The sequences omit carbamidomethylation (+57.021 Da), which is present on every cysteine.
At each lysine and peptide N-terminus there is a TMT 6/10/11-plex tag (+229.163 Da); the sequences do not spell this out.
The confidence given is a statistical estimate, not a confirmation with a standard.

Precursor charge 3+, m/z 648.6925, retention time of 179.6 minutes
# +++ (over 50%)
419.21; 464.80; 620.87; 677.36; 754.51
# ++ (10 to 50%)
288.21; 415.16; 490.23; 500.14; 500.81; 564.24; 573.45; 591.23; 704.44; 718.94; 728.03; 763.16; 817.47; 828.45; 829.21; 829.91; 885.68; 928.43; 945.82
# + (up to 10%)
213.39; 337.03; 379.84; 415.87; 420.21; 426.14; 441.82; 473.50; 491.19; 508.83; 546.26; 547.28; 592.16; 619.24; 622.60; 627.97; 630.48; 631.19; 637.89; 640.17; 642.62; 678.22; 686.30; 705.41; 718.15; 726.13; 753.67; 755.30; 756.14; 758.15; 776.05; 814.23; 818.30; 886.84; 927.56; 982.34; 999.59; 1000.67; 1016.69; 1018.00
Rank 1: MANPDAVAQLLTAMLR (0.99)
Modified residues: only the fixed ones
Elemental formula: C81[13C]4H147N22[15N]O24S2
Theoretical neutral mass: 1943.0535 Da
Protein match: RING-type domain-containing protein (PAPYR_8103, A0ABQ8UDV8)
Residues: 464-479
Protein's organism: Paratrimastix pyriformis
Observed mass: 1943.056 Da
Ion assignments: y2 at 288.21, y3 at 419.21, y3 isotope at 420.21, y4 at 490.23, b8(2+) at 500.14, y9(2+) at 508.83, b3 at 546.26, b9(2+) at 564.24, y5 at 591.23, y5 isotope at 592.16, b10(2+) at 620.87, b11(2+) at 677.36, y6 at 704.44, y6 isotope at 705.41, b12-H2O(2+) at 718.94, b12(2+) at 728.03, b13-H2O(2+) at 754.51, b13(2+) at 763.16, y7 at 817.47, y7 isotope at 818.30, b14(2+) or b6 at 829.21, b15(2+) at 885.68, y8-H2O at 927.56, b7 at 928.43, y9 at 1016.69

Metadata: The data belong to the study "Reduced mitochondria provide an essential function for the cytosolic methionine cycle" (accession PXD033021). Sample origin: Paratrimastix pyriformis. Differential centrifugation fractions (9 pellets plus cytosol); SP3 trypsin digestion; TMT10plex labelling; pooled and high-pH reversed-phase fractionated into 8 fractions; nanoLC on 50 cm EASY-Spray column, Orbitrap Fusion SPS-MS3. Conditions of this sample: material: cells; tmt channels: differential centrifugation subcellular fractions (LOPIT). The digest was prepared with trypsin. Data were collected with CID fragmentation on Orbitrap Fusion. Low-resolution MS/MS; allow 0.5 m/z on fragment masses.